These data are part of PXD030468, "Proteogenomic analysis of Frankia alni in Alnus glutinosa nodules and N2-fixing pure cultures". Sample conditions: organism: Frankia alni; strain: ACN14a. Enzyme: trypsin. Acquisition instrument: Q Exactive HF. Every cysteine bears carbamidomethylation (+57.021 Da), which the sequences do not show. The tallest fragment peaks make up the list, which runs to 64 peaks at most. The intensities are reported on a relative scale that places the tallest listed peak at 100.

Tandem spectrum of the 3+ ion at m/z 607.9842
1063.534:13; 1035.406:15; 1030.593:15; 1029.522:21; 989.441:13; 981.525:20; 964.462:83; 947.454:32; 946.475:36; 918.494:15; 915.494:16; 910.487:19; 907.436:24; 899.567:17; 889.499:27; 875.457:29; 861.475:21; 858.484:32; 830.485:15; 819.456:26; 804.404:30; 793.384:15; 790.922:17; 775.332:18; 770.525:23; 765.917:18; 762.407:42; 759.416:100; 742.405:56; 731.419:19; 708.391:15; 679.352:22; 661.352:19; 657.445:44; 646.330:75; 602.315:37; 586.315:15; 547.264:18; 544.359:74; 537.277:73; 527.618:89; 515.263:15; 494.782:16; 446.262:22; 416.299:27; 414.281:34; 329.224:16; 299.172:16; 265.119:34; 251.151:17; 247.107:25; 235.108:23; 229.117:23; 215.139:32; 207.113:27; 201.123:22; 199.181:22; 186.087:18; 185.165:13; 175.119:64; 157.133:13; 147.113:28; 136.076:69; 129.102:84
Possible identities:
- NREFVIVGGGNAAGYAAR [0.99]
PTMs: none; Molecular formula: C79H124N26O24; Calculated mass: 1820.9282 Da; Share of listed intensity explained: 34%; Cleavages seen: 8 of 17; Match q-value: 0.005; Neutral mass: 1820.931 Da; Peptide ends: one end was not made by the enzyme
Annotation: {"136.076": "Imm-Y", "175.119": "y1", "537.277": "y5", "547.264": "b4", "602.315": "prec-NH3+++", "646.330": "b5", "679.352": "y7", "731.419": "a6", "759.416": "b6", "830.485": "a7", "858.484": "b7", "907.436": "y10", "915.494": "b8", "964.462": "y11", "1063.534": "y12"}